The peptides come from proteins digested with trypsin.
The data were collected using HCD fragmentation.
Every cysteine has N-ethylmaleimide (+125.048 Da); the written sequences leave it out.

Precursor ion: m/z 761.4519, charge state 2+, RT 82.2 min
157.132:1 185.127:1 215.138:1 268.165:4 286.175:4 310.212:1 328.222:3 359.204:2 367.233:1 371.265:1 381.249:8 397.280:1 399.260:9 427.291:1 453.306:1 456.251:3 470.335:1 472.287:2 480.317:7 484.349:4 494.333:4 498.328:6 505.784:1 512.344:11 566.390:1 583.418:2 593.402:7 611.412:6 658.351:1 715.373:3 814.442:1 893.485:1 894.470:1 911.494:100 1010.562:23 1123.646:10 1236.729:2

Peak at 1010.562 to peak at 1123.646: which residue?
The separation is 113.084, consistent with leucine or isoleucine (L/I) at residue mass 113.084.

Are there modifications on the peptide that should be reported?
No.

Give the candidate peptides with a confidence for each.
ALTLLVPVGGELPSR
Certainty: 99%

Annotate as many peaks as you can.
157.132 a(2), 185.127 b(2), 215.138 int(LT), 268.165 b(3)-H2O, 286.175 b(3), 310.212 int(LVP), 328.222 int(LTL), 359.204 y(3), 371.265 a(4), 381.249 b(4)-H2O, 399.260 b(4), 427.291 int(TLLV), 456.251 y(9)(2+), 472.287 y(4), 484.349 a(5), 494.333 b(5)-H2O, 505.784 y(10)(2+), 512.344 b(5), 583.418 a(6), 593.402 b(6)-H2O, 611.412 b(6), 658.351 y(6), 715.373 y(7), 814.442 y(8), 893.485 y(9)-H2O, 894.470 y(9)-NH3, 911.494 y(9), 1010.562 y(10), 1123.646 y(11), 1236.729 y(12)

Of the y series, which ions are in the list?
y3, y4, y6, y7, y8, y9, y10, y11 and y12.

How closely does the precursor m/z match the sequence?
Expected m/z 761.4536; deviation -2.2 ppm.